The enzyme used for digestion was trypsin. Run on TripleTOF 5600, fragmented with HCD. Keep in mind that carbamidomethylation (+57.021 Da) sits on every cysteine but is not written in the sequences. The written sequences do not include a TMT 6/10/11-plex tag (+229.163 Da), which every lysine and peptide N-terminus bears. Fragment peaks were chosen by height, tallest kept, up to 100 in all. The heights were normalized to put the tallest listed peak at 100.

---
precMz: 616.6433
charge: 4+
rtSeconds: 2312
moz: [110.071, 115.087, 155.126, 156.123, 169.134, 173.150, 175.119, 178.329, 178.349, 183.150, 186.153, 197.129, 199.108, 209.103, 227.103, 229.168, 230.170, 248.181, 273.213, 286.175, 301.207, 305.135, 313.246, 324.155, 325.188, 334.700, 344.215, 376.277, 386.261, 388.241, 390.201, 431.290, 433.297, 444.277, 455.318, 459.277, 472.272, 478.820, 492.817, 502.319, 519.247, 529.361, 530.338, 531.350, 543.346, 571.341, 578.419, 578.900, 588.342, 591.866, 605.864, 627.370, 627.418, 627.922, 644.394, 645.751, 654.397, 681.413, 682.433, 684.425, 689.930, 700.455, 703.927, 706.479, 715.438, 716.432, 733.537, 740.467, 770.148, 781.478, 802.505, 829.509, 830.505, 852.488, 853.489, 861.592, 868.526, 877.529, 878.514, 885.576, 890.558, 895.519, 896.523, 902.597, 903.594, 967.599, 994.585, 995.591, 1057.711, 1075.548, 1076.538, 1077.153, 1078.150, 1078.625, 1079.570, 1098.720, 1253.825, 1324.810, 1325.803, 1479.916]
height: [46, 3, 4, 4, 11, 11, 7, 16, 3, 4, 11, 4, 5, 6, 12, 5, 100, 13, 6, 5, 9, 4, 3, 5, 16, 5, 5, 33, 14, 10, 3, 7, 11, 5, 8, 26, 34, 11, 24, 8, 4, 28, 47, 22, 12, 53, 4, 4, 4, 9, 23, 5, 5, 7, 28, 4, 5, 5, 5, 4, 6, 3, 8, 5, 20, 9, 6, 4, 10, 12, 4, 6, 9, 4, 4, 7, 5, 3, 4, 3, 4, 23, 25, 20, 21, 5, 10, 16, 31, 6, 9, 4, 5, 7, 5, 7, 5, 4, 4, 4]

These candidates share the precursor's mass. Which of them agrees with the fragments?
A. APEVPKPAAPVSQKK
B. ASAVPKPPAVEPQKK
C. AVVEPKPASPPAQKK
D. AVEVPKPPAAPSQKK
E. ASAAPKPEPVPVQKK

Candidate E: ASAAPKPEPVPVQKK.

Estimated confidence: 0.99
What each peak is:
230.170 → cleaved tag
273.213 → a1
301.207 → b1
324.155 → PEP internal
325.188 → PVQ internal
376.277 → y1
386.261 → y6(3+)
388.241 → b2
459.277 → b3
492.817 → b6(2+)
529.361 → y5(2+)
578.900 → y6(2+)
605.864 → b8(2+)
627.370 → b5
627.418 → y7(2+)
627.922 → y7(2+) iso1
654.397 → b9(2+)
681.413 → PKPE internal
703.927 → b10(2+)
733.537 → y2
740.467 → y9(2+)
861.592 → y3
967.599 → b6-NH3
1057.711 → y5
1253.825 → y7
1479.916 → y9